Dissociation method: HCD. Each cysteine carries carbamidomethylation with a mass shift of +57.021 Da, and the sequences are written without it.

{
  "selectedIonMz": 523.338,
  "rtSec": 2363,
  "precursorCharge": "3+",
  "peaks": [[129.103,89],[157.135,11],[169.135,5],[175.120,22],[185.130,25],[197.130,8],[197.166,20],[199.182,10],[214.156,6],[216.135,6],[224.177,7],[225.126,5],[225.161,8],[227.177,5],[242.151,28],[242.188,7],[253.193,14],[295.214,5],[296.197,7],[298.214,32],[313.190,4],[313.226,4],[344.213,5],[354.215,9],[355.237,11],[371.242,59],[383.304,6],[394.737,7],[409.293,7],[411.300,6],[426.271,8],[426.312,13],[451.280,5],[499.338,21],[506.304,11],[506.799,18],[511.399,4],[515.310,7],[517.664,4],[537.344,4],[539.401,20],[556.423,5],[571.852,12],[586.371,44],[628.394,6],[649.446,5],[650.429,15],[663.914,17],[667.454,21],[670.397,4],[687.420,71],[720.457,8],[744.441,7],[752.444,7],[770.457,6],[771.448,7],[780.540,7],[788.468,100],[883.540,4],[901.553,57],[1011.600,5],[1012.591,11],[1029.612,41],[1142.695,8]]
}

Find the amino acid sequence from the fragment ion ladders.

The 3+ precursor at m/z 523.338 corresponds to a neutral mass of 1566.992 Da.

With water plus a proton (19.018) as the starting point, the y ladder from the C-terminus reads:
y1 175.120: +156.102 = R
y3 371.242: +196.122 = a mass that would fit P + V
y4 499.338: +128.096 = K
y5 586.371: +87.033 = S
y6 687.420: +101.049 = T
y7 788.468: +101.048 = T
y8 901.553: +113.085 = L/I
y9 1029.612: +128.059 = Q
y10 1142.695: +113.083 = L/I
Last y -> MH+ (whole peptide): 425.30 = a stretch of undetermined residues

b ions in order from the N-terminus, measured from a proton (1.007):
b2 242.188: +241.181 = a mass that would fit K + L/I
b3 313.226: +71.038 = A
b4 426.312: +113.086 = L/I
b6 667.454: +241.142 = a mass that would fit L/I + Q
b7 780.540: +113.086 = L/I

Reading, N- to C-terminus: [241.181]ALLQLTTSK[196.122]R (unresolved stretches are given as masses). I and L are not distinguished.

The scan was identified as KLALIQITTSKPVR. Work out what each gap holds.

241.181 Da is KL, whose residues add up to 241.179.
196.122 Da is PV, whose residues add up to 196.121.
The whole peptide comes to 1566.982 Da, against 1566.992 measured.

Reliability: 99%
Marked peaks: y1 at 175.120, y3 at 371.242, y4 at 499.338, y5 at 586.371, y6 at 687.420, y6++ at 344.213, y7 at 788.468, y7++ at 394.737, y8 at 901.553, y8++ at 451.280, y9 at 1029.612, y9++ at 515.310, y10 at 1142.695, y10++ at 571.852, y11++ at 628.394, y12++ at 663.914, y13++ at 720.457, b2 at 242.188, b3 at 313.226, b4 at 426.312, b6 at 667.454, b7 at 780.540, y3-NH3 at 354.215, y6-NH3 at 670.397, y7-H2O at 770.457, y7-NH3 at 771.448, y8-H2O at 883.540, y9-H2O at 1011.600, y9-NH3 at 1012.591, y9-H2O++ at 506.304, y9-NH3++ at 506.799, b2-H2O at 224.177, b2-NH3 at 225.161, b3-H2O at 295.214, b3-NH3 at 296.197, b6-H2O at 649.446, b6-NH3 at 650.429, prec-NH3+++ at 517.664, int(LA-CO) at 157.135, int(PV-CO) at 169.135, int(LA) at 185.130, int(PV) at 197.130, int(LI-CO) at 199.182, int(IQ-CO) at 214.156, int(SK) at 216.135, int(LI) at 227.177, int(IQ) at 242.151, int(LAL) at 298.214, int(SKP) at 313.190, int(LIQ) at 355.237, int(LALI) at 411.300, int(ALIQ) at 426.271